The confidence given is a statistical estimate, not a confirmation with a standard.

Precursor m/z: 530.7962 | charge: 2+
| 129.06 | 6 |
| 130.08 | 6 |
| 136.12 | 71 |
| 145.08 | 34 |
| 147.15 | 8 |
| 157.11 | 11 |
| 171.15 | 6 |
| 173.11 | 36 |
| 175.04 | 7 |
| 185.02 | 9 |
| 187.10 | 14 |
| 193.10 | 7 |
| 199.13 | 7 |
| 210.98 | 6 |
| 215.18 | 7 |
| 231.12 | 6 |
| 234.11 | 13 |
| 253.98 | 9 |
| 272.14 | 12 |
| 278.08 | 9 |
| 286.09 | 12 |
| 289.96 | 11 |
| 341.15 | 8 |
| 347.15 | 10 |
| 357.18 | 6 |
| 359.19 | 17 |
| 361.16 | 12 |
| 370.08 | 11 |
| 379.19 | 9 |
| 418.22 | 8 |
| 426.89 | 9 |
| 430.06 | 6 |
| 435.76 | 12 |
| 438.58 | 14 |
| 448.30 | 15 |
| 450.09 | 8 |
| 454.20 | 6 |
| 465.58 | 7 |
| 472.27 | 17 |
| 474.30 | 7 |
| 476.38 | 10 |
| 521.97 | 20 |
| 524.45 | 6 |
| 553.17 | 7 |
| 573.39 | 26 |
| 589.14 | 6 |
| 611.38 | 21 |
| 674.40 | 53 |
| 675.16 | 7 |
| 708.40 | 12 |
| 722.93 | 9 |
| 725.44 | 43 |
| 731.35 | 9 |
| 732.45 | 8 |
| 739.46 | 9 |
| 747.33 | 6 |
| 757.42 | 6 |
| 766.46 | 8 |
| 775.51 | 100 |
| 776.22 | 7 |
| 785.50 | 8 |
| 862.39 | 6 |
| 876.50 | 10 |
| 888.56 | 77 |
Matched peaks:
- a2, 145.08
- b2, 173.11
- y1, 185.02
- y2, 272.14
- b3, 286.09
- y3-H2O, 341.15
- y3, 359.19
- y4-H2O, 454.20
- y4, 472.27
- parent-H2O(2+), 521.97
- y5, 573.39
- y6, 674.40
- y7-H2O, 757.42
- y7, 775.51
- b9, 876.50
- y8, 888.56
Peptide: TALTTTISSR(+10.01) - 0.99
PTMs: a heavy SILAC label on R10; Molecular formula: C37[13C]6H79N9[15N]4O17; Backbone bonds with an ion: 8 of 9; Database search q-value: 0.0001; Source protein: Methylthioribose-1-phosphate isomerase (MRI1, Q9BV20); Position in protein: 351-360; Organism: Homo sapiens; Measured neutral mass: 1059.578 Da; Order not fixed by the main ion series: T1-A2

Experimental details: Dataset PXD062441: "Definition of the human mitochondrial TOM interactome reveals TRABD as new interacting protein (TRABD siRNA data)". Origin (species): Homo sapiens. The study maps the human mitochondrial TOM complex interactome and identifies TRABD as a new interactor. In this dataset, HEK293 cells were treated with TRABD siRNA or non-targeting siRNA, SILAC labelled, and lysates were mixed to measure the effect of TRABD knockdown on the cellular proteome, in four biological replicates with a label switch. Sample details: strain: HEK293 Flp-In T-REx; material: whole cell lysate; medium: SILAC DMEM high glucose with 10% dialyzed FBS; time: 72 h after siRNA transfection; silac mix: TRABD siRNA versus non-targeting siRNA. Digest: trypsin. The fragmentation method was HCD, and the measurements were made on Orbitrap Ascend. Fragments were measured at unit resolution, so match them within 0.5 m/z.